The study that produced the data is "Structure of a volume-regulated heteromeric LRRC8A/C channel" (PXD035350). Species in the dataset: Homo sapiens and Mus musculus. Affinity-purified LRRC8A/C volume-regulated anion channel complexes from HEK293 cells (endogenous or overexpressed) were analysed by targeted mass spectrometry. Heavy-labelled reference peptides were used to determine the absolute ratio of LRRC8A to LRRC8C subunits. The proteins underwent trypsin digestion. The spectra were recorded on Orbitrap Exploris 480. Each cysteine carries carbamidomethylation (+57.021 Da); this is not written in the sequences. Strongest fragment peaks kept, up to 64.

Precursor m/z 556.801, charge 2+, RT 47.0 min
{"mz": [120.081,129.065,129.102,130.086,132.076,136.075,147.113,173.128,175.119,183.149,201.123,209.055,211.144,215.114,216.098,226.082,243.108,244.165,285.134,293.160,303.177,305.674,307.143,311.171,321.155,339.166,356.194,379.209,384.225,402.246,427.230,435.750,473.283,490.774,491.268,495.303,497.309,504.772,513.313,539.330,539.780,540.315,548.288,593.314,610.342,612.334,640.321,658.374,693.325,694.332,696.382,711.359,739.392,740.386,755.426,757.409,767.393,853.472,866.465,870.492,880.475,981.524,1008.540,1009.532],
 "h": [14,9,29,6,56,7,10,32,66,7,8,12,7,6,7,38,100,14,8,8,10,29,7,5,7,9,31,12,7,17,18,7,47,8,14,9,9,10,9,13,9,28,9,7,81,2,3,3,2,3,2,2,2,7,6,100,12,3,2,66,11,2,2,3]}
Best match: NQLFHAVQR
Chance of being right: 99%
Mods: none | Monoisotopic mass: 1111.5887 Da | Cleavages seen: 7 of 8 | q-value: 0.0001
Explained peaks:
mz,ion
120.081,immonium F
175.119,y(1)+
215.114,a(2)+
226.082,b(2)-NH3+
243.108,b(2)+
285.134,int. FH
303.177,y(2)+
305.674,y(5)++
339.166,b(3)-NH3+
356.194,b(3)+
379.209,y(6)++
402.246,y(3)+
435.750,y(7)++
473.283,y(4)+
491.268,y(8)-NH3++
548.288,precursor-NH3++
593.314,y(5)-NH3+
610.342,y(5)+
640.321,b(5)+
694.332,b(6)-NH3+
711.359,b(6)+
740.386,y(6)-NH3+
757.409,y(6)+
853.472,y(7)-NH3+
870.492,y(7)+
981.524,y(8)-NH3+